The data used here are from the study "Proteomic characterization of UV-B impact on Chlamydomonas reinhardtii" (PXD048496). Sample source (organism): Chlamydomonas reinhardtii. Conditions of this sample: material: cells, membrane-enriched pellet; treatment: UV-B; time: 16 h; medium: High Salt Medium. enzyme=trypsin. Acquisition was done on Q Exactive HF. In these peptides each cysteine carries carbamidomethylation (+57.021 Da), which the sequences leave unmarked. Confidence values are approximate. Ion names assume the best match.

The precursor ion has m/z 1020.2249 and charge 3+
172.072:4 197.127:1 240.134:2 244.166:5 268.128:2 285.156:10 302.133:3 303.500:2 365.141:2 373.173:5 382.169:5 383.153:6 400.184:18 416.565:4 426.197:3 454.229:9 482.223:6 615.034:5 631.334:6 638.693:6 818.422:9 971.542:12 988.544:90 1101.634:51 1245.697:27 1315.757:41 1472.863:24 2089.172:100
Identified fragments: 244.17 = y2 +PK, 631.33 = y6, 988.54 = y9 +PLF, 1101.63 = y10 +L, 1315.76 = y12 +TI, 2089.17 = y21, 172.07 = b2 +NG, 285.16 = b3 +L, 400.18 = b4 +D, 268.13 = b3-NH3, 382.17 = b4-H2O, 383.15 = b4-NH3, 482.22 = b5-NH3, 197.13 = internal-VP, 302.13 = internal-SVD, 373.17 = internal-DVAS
Peptide candidates:
1. NGLDVASVDVPVVGGHAGVTILPLFSQATPK (strong)
PTMs: none; Molecular formula: C138H224N36O42; Monoisotopic mass: 3057.6499 Da; Share of listed intensity explained: 77%; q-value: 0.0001; Order taken from the database: N1-G2, V5-V10, P11-V19, T20-I21, P23-F25, S26-T29, P30-K31